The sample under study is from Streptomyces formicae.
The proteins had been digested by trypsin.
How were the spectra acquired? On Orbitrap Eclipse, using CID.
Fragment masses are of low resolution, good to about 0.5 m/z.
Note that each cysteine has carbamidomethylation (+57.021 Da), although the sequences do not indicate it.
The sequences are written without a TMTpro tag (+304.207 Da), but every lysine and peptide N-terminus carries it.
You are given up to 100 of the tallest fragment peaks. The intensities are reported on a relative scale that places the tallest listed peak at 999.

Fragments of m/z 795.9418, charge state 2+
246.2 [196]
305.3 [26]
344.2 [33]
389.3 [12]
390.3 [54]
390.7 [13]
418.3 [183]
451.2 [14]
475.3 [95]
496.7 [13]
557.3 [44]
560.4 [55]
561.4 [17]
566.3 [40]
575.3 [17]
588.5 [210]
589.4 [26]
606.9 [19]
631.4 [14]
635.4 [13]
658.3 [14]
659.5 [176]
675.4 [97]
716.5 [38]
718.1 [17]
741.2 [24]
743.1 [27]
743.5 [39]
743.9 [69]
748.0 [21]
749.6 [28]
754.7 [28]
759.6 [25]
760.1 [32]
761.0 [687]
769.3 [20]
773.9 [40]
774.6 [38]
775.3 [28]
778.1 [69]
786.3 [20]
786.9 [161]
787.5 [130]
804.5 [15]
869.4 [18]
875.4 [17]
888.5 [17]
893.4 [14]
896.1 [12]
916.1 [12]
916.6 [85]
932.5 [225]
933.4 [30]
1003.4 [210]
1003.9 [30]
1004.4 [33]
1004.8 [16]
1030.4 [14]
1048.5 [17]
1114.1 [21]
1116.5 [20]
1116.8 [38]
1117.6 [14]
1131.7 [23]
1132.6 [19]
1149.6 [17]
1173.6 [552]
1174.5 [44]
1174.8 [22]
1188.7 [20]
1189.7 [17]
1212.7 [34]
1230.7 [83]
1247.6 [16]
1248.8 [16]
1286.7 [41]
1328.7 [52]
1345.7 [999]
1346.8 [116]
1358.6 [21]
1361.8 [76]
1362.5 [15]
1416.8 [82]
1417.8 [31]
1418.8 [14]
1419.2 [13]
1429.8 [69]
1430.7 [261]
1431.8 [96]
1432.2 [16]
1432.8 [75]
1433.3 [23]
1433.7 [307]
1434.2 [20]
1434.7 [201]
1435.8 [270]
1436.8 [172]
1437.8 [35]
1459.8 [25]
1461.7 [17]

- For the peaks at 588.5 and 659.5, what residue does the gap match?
  Subtraction gives 71.0, which matches the residue mass of alanine (A) (71.0).

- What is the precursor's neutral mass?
  First m/z − 1.00728, then × 2: 1589.869 Da.

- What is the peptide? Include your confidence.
  * LGLAGAENTVDAR, confident

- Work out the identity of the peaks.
  y2 at 246.2, y6 at 675.4, y9 at 932.5, y10 at 1003.4, y12 at 1173.6, b1 at 418.3, b2 at 475.3, b3 at 588.5, b4 at 659.5, b5 at 716.5, b6 at 787.5, b7 at 916.6, b9 at 1131.7, b10 at 1230.7, b11 at 1345.7, b12 at 1416.8, y3-17 at 344.2, y7-18 at 786.3, b10-18 at 1212.7, b11-17 at 1328.7, a1 at 390.3, a3 at 560.4, a6 at 759.6, parent-18^2 at 786.9, b3 13C at 589.4, y9 13C at 933.4, b9 13C at 1132.6, y12 13C at 1174.5, b11 13C at 1346.8, b12 13C at 1417.8

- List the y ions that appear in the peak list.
  y2, y6, y9, y10 and y12.

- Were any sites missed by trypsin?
  Missed cleavages: none.